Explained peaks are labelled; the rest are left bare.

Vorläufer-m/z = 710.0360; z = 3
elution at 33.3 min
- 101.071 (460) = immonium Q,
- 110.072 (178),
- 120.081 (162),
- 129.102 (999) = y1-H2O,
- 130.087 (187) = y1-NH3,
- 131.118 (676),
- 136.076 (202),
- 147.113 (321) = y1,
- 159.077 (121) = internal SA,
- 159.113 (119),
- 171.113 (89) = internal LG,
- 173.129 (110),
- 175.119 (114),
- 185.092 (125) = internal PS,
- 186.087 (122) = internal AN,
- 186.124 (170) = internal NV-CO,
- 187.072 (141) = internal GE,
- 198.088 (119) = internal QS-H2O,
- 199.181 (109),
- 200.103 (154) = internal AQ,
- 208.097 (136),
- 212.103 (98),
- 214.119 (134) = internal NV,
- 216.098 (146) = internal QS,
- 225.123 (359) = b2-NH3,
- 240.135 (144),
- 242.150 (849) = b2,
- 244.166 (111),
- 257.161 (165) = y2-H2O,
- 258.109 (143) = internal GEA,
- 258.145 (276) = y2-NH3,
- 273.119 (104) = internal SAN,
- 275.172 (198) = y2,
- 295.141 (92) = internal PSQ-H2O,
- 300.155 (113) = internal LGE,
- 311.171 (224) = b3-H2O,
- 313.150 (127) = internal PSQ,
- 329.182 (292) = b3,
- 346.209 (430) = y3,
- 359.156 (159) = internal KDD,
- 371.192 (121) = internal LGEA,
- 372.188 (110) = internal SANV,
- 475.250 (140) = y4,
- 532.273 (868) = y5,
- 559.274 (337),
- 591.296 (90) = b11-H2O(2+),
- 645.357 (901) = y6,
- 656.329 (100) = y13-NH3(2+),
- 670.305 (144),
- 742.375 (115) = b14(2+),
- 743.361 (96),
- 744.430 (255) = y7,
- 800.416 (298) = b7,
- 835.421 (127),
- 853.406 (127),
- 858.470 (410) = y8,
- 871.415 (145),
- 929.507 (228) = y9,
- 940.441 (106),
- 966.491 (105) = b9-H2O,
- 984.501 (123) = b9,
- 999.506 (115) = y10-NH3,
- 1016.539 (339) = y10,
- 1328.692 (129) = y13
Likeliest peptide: IQSLKDDPSQSANVLGEAQK
Chance of being right: 0.99
Mods: none | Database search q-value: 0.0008 | Protein: Immunoglobulin G-binding protein A (spa, P38507) | Location: 65-84 | Order not shown by the fragments: I1-Q2, L4-D7, P8-S9

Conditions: Source organism: Homo sapiens. Experimental condition: material: cells; health: clear cell renal cell carcinoma; treatment: anti-HIF2A pull-down. The proteins underwent trypsin digestion. Note that the data were acquired on Q Exactive with HCD fragmentation.